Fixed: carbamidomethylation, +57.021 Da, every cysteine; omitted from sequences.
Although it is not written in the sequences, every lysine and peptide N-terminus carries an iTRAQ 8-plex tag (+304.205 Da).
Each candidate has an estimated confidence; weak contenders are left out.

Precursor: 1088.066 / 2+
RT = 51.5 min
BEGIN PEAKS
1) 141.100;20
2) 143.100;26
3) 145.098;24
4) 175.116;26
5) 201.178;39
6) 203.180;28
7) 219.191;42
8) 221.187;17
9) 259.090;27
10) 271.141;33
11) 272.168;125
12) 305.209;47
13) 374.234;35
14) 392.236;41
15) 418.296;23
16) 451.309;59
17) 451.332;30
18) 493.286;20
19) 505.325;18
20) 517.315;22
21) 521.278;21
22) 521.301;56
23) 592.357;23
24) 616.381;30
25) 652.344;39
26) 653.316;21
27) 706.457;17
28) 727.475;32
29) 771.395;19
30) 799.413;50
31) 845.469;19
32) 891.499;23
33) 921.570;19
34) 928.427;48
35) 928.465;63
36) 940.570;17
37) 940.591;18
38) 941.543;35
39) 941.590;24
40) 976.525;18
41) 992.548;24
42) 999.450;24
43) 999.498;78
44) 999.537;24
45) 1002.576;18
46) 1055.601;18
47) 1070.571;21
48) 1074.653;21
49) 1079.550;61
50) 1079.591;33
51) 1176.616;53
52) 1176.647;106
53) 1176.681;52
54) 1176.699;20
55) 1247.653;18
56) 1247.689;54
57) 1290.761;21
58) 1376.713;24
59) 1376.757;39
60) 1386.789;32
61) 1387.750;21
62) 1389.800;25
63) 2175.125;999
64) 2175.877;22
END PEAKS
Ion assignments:
272.168: y2
1079.550: y9
1176.616: y10
928.427: b5
305.209: whole tag
175.116: y1
1376.713: y12
521.278: b2
493.286: a2
845.469: y7
1247.653: y11
Leading candidate: SEMFEAPSFMTLVEPR
Probability: 0.90
Other possibilities: none
Calculated mass: 2174.0695 Da
Bond coverage: 8 of 15
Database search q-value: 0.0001
Order not shown by the fragments: S1-E2, M3-F4, S8-F9, M10-E14

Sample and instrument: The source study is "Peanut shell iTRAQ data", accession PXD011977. Sampled organism(s): Arachis hypogaea. Protease used: trypsin. The instrument was TripleTOF 5600.